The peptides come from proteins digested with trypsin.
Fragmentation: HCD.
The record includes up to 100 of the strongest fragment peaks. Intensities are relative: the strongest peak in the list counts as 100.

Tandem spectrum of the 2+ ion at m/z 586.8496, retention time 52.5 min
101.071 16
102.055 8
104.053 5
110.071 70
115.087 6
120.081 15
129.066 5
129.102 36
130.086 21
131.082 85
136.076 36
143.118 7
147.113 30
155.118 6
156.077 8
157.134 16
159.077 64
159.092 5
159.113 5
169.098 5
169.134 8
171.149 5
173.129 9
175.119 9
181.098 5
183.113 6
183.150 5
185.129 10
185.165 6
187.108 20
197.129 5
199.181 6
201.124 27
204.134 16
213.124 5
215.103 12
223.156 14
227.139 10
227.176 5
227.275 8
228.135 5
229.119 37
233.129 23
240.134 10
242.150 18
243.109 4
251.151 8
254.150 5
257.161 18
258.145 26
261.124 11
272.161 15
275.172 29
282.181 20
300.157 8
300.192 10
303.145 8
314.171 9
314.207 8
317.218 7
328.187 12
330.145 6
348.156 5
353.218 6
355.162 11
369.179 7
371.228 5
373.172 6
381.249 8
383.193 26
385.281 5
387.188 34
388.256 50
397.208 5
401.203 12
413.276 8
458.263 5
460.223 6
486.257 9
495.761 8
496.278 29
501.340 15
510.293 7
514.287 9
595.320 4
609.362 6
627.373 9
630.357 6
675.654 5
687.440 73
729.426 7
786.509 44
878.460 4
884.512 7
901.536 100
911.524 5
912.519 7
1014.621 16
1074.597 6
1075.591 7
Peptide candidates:
#1 SAIDVVSILQK, probability 0.99
PTMs: none; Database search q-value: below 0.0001; Order not fixed by the main ion series: S1-A2, V6-S7
Matched peaks: y1 = 147.113 | y2 = 275.172 | y3 = 388.256 | y4 = 501.340 | y6 = 687.440 | y7 = 786.509 | y8 = 901.536 | y9 = 1014.621 | b2 = 159.077 | b3 = 272.161 | b4 = 387.188 | b5 = 486.257 | y1-H2O = 129.102 | y1-NH3 = 130.086 | y2-H2O = 257.161 | y2-NH3 = 258.145 | y3-NH3 = 371.228 | y8-NH3 = 884.512 | b3-H2O = 254.150 | b4-H2O = 369.179 | a2 = 131.082 | a5 = 458.263 | internal AI-CO = 157.134 | internal VS-CO = 159.113 | internal VS-H2O = 169.098 | internal SI-CO = 173.129 | internal SI-H2O = 183.113 | internal AI = 185.129 | internal VS = 187.108 | internal IL-CO = 199.181 | internal SI = 201.124 | internal DV = 215.103 | internal IL = 227.176 | internal ID = 229.119 | internal LQ = 242.150 | internal VSI-H2O = 282.181 | internal AID = 300.157 | internal VSI = 300.192 | internal DVV = 314.171 | internal SIL = 314.207 | internal IDV = 328.187 | internal DVVS = 401.203 | internal VSIL = 413.276 | imm Q = 101.071